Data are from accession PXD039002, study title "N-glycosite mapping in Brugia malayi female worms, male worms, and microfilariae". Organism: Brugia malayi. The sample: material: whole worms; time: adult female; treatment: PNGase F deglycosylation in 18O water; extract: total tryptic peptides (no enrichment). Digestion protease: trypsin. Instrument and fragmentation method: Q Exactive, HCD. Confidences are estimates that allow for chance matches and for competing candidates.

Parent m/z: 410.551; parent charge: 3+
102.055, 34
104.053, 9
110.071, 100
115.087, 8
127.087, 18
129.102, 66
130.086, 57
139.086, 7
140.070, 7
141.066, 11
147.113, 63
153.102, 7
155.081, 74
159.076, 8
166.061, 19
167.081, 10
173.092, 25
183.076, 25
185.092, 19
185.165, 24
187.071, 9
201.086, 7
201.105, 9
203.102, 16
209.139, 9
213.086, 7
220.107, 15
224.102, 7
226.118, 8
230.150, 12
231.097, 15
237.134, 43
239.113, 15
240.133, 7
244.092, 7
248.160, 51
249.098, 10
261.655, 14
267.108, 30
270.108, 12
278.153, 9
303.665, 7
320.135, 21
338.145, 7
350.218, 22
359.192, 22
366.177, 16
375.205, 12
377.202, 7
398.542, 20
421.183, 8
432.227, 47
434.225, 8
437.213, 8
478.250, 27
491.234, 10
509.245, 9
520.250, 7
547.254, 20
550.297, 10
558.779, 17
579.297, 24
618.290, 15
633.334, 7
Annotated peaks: imm. H 110.07 | y1-H2O 129.10 | y1 147.11 | y1-NH3 130.09 | y2 248.16 | imm. E 102.06 | y4 478.25 | y5 579.30 | a2 185.17 | y3-H2O 359.19 | b3 350.22 | HEA-H2O internal 320.14 | y10++ 558.78 | VHE internal 366.18 | y2-H2O 230.15 | b5 550.30 | y9++ 509.25 | VHEA internal 437.21 | y3 377.20 | b6-H2O 633.33 | b4++ 240.13 | HEA internal 338.15
Candidate peptides:
#1 IVHEATTTETK (confident, 99%)
Modified residues: none | Elemental formula: C52H88N14O20 | Calculated mass: 1228.6299 Da | Bonds covered: 10 of 10 | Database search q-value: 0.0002 | Precursor neutral mass: 1228.631 Da | Order not fixed by the main ion series: none